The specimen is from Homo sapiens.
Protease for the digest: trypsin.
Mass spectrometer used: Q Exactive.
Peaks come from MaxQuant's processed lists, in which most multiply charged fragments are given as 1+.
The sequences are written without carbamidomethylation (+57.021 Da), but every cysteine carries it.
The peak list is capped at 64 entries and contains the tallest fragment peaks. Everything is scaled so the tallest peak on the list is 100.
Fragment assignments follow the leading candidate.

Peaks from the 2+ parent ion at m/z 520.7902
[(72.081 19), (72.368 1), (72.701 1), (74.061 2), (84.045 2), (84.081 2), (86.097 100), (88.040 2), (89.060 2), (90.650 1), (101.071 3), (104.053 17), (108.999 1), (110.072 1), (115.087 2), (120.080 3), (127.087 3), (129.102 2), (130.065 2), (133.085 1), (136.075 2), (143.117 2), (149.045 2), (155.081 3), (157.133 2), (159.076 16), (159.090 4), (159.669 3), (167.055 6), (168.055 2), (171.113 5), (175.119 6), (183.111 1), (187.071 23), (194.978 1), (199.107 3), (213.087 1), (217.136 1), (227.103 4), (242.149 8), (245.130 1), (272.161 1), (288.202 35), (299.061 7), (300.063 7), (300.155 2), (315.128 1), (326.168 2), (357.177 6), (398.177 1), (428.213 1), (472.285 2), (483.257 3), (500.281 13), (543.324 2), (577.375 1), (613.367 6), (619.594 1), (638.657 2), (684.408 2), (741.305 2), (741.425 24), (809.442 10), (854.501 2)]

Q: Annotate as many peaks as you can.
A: y1 +R = 175.12; y2 +L = 288.20; y4 +PD = 500.28; y5 +L = 613.37; y6 +A = 684.41; y7 +G = 741.43; y8 +L = 854.50; b2 +DA = 187.07; b3 +L = 300.16; b4 +G = 357.18; b5 +A = 428.21; y4-NH3 = 483.26; a1 = 88.04; a2 = 159.08; a3 = 272.16; LG-CO internal = 143.12; LG internal = 171.11; PD internal = 213.09; ALG internal = 242.15; LPD internal = 326.17; L/I immonium = 86.10

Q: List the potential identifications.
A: DALGALPDLR
Confidence: 99%

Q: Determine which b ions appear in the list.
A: b2, b3, b4 and b5.

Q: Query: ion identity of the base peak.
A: The peak at m/z 86.097 belongs to L/I immonium, i.e. the immonium ion of leucine or isoleucine.